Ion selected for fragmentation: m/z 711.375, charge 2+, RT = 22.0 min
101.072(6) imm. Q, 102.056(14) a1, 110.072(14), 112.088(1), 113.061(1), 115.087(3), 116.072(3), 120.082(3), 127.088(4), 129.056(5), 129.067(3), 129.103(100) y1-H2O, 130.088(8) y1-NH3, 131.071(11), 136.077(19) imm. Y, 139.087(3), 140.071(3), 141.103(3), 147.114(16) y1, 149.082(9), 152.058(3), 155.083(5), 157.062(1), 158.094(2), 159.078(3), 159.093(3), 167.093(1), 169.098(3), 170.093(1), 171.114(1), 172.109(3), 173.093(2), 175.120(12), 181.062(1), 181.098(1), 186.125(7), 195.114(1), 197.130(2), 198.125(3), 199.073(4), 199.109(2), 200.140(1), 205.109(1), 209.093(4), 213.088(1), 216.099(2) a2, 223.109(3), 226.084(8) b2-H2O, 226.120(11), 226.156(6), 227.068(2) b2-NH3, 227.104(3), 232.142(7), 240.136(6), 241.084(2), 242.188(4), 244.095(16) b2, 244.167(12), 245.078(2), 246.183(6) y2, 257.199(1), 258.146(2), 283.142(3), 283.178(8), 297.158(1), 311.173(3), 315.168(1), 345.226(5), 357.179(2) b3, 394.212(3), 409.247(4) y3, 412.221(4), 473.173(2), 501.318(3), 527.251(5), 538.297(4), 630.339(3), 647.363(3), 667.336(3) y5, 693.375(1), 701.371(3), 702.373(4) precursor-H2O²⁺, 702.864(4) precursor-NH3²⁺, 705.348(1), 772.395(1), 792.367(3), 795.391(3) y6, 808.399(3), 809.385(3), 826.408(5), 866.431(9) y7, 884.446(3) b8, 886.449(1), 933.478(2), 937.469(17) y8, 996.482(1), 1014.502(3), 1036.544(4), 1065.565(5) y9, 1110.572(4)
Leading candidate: ENLKAAQEEYVK (confidence 0.99)
Modified residues: none | Monoisotopic mass: 1420.7198 Da | Bond coverage: 10 of 11 | Taxon: Homo sapiens | Precursor neutral mass: 1420.735 Da

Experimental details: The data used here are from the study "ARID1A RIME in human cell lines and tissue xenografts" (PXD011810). The biological material was derived from Homo sapiens. Sample details: treatment: BRG1 immunoprecipitation; extract: chromatin-bound proteins (RIME); method: Q Exactive HF, data-dependent MS2, label-free. enzyme=trypsin. Ions fragmented via HCD.